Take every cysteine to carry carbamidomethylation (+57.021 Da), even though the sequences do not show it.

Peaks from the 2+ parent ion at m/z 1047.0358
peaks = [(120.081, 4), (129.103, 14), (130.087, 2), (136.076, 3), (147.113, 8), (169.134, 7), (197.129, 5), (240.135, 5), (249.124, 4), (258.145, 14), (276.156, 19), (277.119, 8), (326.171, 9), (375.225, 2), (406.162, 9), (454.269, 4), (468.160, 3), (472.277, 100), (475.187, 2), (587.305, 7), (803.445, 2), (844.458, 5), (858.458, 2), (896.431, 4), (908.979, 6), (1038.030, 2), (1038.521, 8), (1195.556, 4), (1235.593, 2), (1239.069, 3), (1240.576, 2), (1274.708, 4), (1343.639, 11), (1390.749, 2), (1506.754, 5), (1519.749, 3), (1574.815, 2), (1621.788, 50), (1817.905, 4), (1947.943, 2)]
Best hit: FEELNADLFRGTLDPVEK
Assignment confidence: confident
Other contenders: none
Modified residues: none
Elemental formula: C94H145N23O31
Precursor mass error: +4.5 ppm
Intensity explained: 87%
Cleavages seen: 10 of 17
Stretches of unproven order: F1-E2, N5-D7, L8-R10, G11-L13
Interpreted peaks: 472.277 [y4] | 1621.788 [b14] | 276.156 [y2] | 129.103 [y1-H2O] | 258.145 [y2-H2O] | 406.162 [b3] | 326.171 [int(LDP)] | 147.113 [y1] | 277.119 [b2] | 1038.521 [p-NH3++] | 587.305 [y5] | 169.134 [int(PV-CO)] | 908.979 [y16++] | 1506.754 [b13] | 844.458 [y15++] | 197.129 [int(PV)] | 249.124 [a2] | 454.269 [y4-H2O] | 120.081 [imm F] | 1274.708 [y11] | 1817.905 [b16] | 1235.593 [b10] | 375.225 [y3] | 130.087 [y1-NH3] | 1574.815 [y14] | 1038.030 [p-H2O++] | 858.458 [y8]

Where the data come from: Species: Homo sapiens. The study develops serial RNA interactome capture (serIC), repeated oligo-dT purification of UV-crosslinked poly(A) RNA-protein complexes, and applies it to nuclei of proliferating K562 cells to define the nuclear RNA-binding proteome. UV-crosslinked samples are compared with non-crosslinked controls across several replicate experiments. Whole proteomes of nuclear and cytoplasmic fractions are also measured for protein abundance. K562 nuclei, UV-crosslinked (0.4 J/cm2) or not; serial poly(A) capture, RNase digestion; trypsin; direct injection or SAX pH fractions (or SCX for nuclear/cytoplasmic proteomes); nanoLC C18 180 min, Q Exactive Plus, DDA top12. Cleaved with trypsin. The data were collected using HCD fragmentation.